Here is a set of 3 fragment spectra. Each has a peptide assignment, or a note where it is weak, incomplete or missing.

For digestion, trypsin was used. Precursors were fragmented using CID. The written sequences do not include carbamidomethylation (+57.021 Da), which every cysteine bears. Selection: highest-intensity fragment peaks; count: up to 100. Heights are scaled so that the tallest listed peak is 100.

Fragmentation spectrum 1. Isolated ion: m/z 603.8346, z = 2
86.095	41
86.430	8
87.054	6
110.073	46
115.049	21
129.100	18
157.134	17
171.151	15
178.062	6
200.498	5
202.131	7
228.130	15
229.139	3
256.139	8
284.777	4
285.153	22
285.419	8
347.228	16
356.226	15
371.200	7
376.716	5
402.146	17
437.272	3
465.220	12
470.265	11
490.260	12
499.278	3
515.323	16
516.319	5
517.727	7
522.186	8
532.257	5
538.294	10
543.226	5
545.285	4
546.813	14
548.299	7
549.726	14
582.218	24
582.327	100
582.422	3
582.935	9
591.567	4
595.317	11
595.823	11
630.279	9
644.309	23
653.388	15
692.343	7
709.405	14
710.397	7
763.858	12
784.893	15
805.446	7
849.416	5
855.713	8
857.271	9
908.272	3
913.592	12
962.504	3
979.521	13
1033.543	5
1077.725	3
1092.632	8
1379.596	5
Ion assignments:
* 515.32 = y4
* 979.52 = y8
* 1092.63 = y9
* 546.81 = y9^2+
* 228.13 = b2
* 545.29 = b5
* 692.34 = b6
* 962.50 = y8-17
* 538.29 = y9-17^2+
* 87.05 = a1
* 595.32 = p-17^2+
* 86.10 = immonium L/I
* 595.82 = p-17^2+ isotope
Call: NLM(ox)VAFQIVR (85%)
Modified residues: oxidation on M3
Theoretical neutral mass: 1205.6591 Da
Backbone bonds with an ion: 4 of 9
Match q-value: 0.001

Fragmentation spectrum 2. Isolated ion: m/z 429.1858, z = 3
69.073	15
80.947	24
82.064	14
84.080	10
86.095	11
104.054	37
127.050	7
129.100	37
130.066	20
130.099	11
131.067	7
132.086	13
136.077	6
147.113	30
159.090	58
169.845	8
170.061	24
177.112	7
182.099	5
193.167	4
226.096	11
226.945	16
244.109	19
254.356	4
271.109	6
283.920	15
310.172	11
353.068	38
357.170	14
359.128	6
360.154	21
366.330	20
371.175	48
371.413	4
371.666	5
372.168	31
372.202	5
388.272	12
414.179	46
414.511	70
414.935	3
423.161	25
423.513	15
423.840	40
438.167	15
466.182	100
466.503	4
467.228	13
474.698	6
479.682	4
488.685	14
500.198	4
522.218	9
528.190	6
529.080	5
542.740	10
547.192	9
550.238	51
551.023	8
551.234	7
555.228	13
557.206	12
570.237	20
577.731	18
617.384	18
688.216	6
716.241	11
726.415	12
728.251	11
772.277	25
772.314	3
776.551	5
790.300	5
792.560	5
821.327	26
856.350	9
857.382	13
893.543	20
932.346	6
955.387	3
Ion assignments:
* 147.11 = y1
* 310.17 = y2
* 371.18 = y5^2+
* 856.35 = y6
* 550.24 = y8^2+
* 244.11 = b2
* 488.69 = b7^2+
* 226.10 = b2-18
* 479.68 = b7-18^2+
* 423.51 = p-17^3+
* 547.19 = internal-DCRD
* 84.08 = immonium K-17
* 136.08 = immonium Y
* 159.09 = immonium W
Call: WGWDCRDYK (98%)
Modified residues: only the fixed ones
Theoretical neutral mass: 1284.5346 Da
Backbone bonds with an ion: 6 of 8
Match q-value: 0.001

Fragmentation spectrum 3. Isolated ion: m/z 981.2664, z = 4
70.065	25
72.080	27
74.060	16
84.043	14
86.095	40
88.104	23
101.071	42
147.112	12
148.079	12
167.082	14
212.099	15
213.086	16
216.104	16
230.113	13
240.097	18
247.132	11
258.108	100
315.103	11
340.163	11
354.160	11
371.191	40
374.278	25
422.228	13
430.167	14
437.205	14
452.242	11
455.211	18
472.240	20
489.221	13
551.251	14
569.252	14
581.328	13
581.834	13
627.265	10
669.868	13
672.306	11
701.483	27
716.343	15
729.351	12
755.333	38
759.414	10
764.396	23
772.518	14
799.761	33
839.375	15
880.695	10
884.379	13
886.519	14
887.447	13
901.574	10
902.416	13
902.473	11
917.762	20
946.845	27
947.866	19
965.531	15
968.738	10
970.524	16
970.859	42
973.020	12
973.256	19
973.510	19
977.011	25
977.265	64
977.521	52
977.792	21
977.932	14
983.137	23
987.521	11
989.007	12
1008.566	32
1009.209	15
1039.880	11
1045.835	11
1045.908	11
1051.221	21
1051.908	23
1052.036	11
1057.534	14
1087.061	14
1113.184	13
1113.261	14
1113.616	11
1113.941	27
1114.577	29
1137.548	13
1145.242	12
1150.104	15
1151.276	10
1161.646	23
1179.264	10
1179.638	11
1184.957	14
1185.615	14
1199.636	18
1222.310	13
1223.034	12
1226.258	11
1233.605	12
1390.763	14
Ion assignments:
* 147.11 = y1
* 74.06 = y1^2+
* 374.28 = y3
* 701.48 = y6
* 772.52 = y7
* 901.57 = y8
* 1161.65 = y10
* 581.33 = y10^2+
* 759.41 = y13^2+
* 989.01 = y18^2+
* 354.16 = b3
* 455.21 = b4
* 569.25 = b5
* 755.33 = b6
* 884.38 = b7
* 973.51 = b17^2+
* 437.21 = b4-18
* 551.25 = b5-18
* 1052.04 = b19-17^2+
* 213.09 = a2
* 977.01 = p-17^4+
* 430.17 = internal-NWE
* 70.07 = immonium P
* 72.08 = immonium V
* 86.10 = immonium L/I
* 101.07 = immonium Q
* 581.83 = y10^2+ isotope
* 977.27 = p-17^4+ isotope
* 977.52 = p-17^4+ 2nd isotope
Call: (pyro)-QELTNWEIAQTVLVALH(ox)SSSPTQEVMEEATLIVKK (80%); (pyro)-QELTNWEIAQTVLVALHSSSP(ox)TQEVMEEATLIVKK (5%)
The fragments leave the site open.